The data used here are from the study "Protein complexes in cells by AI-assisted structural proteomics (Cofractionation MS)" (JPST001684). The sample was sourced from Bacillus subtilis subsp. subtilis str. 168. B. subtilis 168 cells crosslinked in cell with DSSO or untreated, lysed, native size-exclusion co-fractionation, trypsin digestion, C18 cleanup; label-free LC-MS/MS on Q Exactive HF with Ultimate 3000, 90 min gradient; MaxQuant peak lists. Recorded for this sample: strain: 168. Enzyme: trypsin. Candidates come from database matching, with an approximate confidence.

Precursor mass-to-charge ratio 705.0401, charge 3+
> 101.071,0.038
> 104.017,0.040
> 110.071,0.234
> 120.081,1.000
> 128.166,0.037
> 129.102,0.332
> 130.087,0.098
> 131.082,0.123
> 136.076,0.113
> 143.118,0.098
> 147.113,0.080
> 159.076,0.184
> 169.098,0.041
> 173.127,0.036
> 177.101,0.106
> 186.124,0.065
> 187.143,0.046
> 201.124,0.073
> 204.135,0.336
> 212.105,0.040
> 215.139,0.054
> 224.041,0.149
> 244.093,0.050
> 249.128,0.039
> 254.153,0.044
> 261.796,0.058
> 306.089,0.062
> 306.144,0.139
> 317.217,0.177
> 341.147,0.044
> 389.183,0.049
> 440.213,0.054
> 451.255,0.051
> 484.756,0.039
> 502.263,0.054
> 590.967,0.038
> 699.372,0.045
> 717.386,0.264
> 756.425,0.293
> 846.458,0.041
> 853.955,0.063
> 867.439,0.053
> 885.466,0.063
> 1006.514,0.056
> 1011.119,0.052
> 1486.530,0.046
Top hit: TGFTLIHSGWKEPNEVIGK
Posterior probability: 99%
Mods: none
Elemental formula: C97H149N25O28
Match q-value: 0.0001
From protein: Uncharacterized protein YndB (yndB, O31806)
Residues: 96-114
Neutral mass: 2112.098 Da
Order not shown by the fragments: T1-G2, L5-K11, P13-V16
Labelled peaks: Imm-F at 120.081, y2 at 204.135, y1-H2O at 129.102, y7 at 756.425, Imm-H at 110.071, b2 at 159.076, y3 at 317.217, b3 at 306.144, a2 at 131.082, y1-NH3 at 130.087, y1 at 147.113, y2-H2O at 186.124, y15++ at 853.955, y8 at 885.466, int. TL at 215.139, int. PNEV at 440.213, b5-H2O at 502.263, int. NE at 244.093, b4-H2O at 389.183, int. TL-CO at 187.143, p-NH3+++ at 699.372, int. EPN at 341.147